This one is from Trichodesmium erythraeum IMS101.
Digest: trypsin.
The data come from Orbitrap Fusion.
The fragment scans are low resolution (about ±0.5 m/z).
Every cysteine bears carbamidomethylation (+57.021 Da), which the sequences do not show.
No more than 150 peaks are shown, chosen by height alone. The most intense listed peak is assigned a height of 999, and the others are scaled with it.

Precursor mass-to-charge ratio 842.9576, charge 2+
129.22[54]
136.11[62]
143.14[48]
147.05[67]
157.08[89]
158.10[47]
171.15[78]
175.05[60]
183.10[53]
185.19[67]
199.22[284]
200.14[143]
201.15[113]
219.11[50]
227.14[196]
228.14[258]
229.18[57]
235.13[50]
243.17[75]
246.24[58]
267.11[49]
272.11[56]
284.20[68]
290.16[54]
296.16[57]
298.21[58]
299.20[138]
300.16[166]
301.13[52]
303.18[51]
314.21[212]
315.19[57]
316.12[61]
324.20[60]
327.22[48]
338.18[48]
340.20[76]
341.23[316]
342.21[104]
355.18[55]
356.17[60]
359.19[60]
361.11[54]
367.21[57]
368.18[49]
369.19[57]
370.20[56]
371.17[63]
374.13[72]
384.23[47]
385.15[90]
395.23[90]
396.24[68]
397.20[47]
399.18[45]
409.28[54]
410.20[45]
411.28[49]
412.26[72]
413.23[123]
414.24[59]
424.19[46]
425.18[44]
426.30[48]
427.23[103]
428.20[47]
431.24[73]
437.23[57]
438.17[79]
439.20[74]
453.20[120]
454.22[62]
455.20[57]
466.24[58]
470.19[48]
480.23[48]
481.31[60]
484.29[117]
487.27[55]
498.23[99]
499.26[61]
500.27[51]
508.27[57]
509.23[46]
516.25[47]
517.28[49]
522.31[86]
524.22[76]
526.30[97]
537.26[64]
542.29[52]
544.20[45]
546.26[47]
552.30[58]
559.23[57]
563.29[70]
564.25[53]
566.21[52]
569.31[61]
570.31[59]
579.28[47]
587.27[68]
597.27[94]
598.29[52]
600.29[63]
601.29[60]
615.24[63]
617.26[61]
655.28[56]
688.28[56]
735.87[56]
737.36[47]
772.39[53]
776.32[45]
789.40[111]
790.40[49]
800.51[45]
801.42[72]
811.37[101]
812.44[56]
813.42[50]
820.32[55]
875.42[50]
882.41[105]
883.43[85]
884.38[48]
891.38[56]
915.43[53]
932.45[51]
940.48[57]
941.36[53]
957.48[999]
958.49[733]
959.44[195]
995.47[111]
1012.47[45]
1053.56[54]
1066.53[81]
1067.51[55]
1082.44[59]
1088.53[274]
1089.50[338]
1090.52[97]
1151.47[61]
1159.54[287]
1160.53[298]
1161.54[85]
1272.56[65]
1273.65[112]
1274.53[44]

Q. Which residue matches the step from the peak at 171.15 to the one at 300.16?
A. Taking the difference yields 129.01, in agreement with glutamate (E), residue mass 129.04.

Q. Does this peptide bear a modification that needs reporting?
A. No reportable modification.

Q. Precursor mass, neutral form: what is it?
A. The calculation (m/z − 1.00728) × 2 returns 1683.901 Da.

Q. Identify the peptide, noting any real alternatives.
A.
1. VAELLAMPAPEFIGAR: 0.99

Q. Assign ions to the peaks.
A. 957.48 y9+, 958.49 y9+ isotope, 1159.54 y11+, 1088.53 y10+, 228.14 y2-H2O+, 300.16 b3+, 413.23 b4+, 789.40 y7+, 498.23 a5+, 526.30 b5+, 597.27 b6+, 385.15 a4+, 395.23 b4-H2O+, 157.08 y1-H2O+, 171.15 b2+, 563.29 y5+, 1272.56 y12+, 569.31 a6+, 175.05 y1+, 508.27 b5-H2O+, 940.48 y9-NH3+, 272.11 a3+, 772.39 y7-NH3+, 303.18 y3+, 790.40 y7+ isotope, 143.14 a2+, 546.26 y5-NH3+, 579.28 b6-H2O+, 399.18 y4-NH3+

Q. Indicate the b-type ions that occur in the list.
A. b2, b3, b4, b5 and b6.